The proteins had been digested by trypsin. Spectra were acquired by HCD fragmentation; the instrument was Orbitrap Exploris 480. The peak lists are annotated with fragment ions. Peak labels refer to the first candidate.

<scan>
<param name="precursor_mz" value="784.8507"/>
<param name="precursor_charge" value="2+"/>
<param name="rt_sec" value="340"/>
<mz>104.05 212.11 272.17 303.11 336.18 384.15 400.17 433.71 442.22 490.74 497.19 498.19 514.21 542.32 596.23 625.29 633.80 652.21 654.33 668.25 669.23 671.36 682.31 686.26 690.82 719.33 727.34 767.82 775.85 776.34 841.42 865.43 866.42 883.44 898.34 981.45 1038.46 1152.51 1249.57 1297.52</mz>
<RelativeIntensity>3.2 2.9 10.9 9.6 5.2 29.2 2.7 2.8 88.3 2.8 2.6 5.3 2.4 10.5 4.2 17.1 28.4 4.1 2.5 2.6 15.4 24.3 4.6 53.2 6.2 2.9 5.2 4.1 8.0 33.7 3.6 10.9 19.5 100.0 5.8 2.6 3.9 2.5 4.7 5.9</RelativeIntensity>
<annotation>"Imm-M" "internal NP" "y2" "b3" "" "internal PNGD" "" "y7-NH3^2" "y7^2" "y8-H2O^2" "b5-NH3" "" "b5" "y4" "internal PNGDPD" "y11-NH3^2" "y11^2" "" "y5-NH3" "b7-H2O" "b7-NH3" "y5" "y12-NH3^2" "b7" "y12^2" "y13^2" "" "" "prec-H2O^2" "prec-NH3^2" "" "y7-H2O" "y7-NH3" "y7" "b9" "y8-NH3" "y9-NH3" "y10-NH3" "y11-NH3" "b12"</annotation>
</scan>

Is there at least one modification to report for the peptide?
None to report.

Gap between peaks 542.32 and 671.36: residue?
The gap amounts to 129.04; the matching residue is glutamate (E) at residue mass 129.04.

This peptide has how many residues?
Its length is 14 residues.

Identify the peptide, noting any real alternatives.
* MGNPNGDPDENRPR (prob. 0.99)

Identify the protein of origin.
CRISPR-associated protein Csh2 (DEACI_0126, A0A8S0XCT7), residues 22 to 35.

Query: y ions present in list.
y2, y4, y5, y7, y11, y12 and y13.

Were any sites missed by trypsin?
None were missed.

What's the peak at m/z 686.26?
Ion b7 is the peak at m/z 686.26: the first 7 residues (MGNPNGD), charge 1+.